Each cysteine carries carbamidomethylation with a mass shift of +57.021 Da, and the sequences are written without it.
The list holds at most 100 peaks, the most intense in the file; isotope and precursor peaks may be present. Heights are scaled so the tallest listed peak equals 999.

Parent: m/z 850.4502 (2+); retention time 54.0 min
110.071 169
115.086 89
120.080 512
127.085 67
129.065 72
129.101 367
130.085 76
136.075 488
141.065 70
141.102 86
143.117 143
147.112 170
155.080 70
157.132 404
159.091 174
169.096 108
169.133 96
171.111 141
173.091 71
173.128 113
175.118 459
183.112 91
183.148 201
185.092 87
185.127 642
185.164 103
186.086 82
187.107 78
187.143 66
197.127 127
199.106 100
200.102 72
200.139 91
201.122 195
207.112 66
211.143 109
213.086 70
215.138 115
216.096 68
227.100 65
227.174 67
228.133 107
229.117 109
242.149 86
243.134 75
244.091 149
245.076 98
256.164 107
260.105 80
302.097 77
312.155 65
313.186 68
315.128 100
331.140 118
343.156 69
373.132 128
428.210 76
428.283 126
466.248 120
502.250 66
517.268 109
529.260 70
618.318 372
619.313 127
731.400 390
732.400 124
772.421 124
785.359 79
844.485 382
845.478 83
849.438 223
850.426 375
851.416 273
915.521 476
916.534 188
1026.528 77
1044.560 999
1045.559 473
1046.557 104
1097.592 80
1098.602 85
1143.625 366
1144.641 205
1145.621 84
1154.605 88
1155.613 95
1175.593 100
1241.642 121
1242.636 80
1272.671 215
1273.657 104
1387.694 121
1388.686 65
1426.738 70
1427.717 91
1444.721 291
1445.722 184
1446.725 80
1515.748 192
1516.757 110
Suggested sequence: LAAGDEVEALITNIDR
Conf.: 99%
Modifications: none
Monoisotopic mass: 1698.8788 Da
Mass error: +4.1 ppm
Matched intensity: 53%
Bonds covered: 12 of 15
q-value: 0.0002
Neutral mass: 1698.886 Da
Labelled peaks:
| m/z | ion |
|---|---|
| 1044.56 | y9 |
| 185.13 | b2 |
| 915.52 | y8 |
| 1045.56 | y9 13C |
| 175.12 | y1 |
| 157.13 | a2 |
| 731.40 | y6 |
| 844.49 | y7 |
| 618.32 | y5 |
| 1143.63 | y10 |
| 1444.72 | y13 |
| 1272.67 | y11 |
| 201.12 | int EV-CO |
| 1515.75 | y14 |
| 1445.72 | y13 13C |
| 244.09 | int AGD |
| 373.13 | int AGDE |
| 197.13 | int IT-H2O |
| 732.40 | y6 13C |
| 1387.69 | y12 |
| 215.14 | int IT |
| 1516.76 | y14 13C |
| 517.27 | y4 |
| 229.12 | int EV |
| 256.16 | b3 |
| 228.13 | int NI |
| 1046.56 | y9 13C2 |
| 315.13 | int AAGD |
| 245.08 | int DE |
| 200.14 | int NI-CO |
| 1446.73 | y13 13C2 |
| 785.36 | b8 |
| 302.10 | int GDE |
| 428.21 | b5 |
| 200.10 | int AAG |
| 129.07 | int AG |
| 343.16 | int NID |
| 313.19 | b4 |
| 216.10 | int TN |
| 227.17 | int LI |
| 187.14 | int IT-CO |
| 1388.69 | y12 13C |

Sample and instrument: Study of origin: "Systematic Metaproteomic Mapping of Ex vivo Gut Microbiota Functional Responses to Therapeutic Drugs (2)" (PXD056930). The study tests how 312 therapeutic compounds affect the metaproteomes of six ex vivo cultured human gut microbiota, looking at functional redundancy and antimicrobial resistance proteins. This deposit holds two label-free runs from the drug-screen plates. Ex vivo fecal microbiota cultured with drugs; proteins trypsin-digested; label-free nanoLC-MS/MS on C18 tip column, 1 h gradient, Orbitrap Exploris 480, DDA top-15 HCD. Experimental condition: organism: human gut metagenome; material: feces (ex vivo cultured gut microbiota). The digest was prepared with trypsin. Note that the data were acquired on Orbitrap Exploris 480 with HCD fragmentation.